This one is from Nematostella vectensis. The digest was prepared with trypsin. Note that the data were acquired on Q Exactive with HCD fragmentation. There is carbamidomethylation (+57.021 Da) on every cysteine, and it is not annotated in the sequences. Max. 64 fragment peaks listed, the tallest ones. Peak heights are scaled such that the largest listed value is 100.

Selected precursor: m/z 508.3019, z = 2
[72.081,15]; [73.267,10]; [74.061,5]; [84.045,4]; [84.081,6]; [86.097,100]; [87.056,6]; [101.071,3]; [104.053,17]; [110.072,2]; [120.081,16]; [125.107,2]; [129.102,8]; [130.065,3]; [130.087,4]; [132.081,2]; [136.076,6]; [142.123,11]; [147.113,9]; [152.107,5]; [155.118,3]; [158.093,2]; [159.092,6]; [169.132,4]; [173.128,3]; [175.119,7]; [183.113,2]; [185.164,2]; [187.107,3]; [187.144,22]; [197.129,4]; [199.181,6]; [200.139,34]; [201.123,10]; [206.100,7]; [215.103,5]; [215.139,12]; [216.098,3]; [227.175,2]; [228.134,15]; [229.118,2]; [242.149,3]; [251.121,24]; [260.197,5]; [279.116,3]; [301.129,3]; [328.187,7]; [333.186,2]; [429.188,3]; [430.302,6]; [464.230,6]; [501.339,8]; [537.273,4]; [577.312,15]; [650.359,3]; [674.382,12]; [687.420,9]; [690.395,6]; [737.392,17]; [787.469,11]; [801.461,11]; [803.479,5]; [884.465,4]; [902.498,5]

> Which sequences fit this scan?
LTNWAGILK
Estimated confidence: near certain
Lower-ranked matches: nothing close

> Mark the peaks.
| m/z | ion |
|---|---|
| 86.10 | L/I immonium |
| 187.14 | a2 |
| 215.14 | b2 |
| 801.46 | y7 |
| 147.11 | y1 |
| 687.42 | y6 |
| 129.10 | y1-H2O |
| 501.34 | y5 |
| 87.06 | N immonium |
| 84.08 | K-NH3 immonium |
| 430.30 | y4 |
| 159.09 | W immonium |
| 260.20 | y2 |
| 74.06 | T immonium |
| 197.13 | b2-H2O |
| 130.09 | y1-NH3 |
| 429.19 | NWAG internal |
| 242.15 | AGI internal |
Further peaks fit a co-eluting peptide: VDLIIMGTR [z=2] - y1 175.12, b2 215.10, b3 328.19, y3 333.19, y4 464.23, y5 577.31, y6 690.40, y7 803.48